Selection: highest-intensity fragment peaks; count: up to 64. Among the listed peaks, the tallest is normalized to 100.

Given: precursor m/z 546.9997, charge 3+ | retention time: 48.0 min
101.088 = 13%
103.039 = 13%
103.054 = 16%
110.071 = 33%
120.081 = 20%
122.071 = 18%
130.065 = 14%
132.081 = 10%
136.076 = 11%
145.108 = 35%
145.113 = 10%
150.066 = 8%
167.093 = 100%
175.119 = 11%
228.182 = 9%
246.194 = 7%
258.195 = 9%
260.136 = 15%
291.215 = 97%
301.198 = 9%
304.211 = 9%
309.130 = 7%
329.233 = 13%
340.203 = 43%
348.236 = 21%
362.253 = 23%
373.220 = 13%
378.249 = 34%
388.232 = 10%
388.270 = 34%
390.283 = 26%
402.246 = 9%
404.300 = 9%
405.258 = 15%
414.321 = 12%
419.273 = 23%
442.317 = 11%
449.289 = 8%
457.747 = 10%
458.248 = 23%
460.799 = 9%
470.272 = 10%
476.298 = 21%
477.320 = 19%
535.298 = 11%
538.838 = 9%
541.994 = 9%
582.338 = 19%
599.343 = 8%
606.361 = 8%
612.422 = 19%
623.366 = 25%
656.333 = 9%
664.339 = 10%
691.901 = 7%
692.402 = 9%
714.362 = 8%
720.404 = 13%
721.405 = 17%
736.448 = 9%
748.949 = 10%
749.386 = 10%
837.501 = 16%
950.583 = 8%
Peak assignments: y1 +K[iTRAQ4plex] (291.22), y2 +S (378.25), y3 +V (477.32), y4 +E (606.36), y5 +N (720.40), y6++ +H[Carbamidomethyl] (457.75), y9++ +LGI (599.34), b1 +[iTRAQ4plex]-L (258.20), b2 +A (329.23), b3 +I (442.32), b5 +LG (612.42), a3 (414.32), imm H (110.07)
Call: [iTRAQ4plex]-LAILGIH[Carbamidomethyl]NEVSK[iTRAQ4plex] (good)
Molecular formula: C68[13C]6H127N19[15N]2O20; Theoretical neutral mass: 1637.9708 Da; Cleavages seen: 10 of 11; Protein's organism: Homo sapiens; Observed mass: 1637.977 Da; Stretches of unproven order: L4-G5

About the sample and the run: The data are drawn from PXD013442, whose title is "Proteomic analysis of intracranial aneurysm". Taxon: Homo sapiens. Sample details: material: brain vessel tissue; groups in itraq mix: control and three intracranial aneurysm subgroups (pooled). Peptides were produced with trypsin as the protease. Acquired on LTQ Orbitrap with HCD.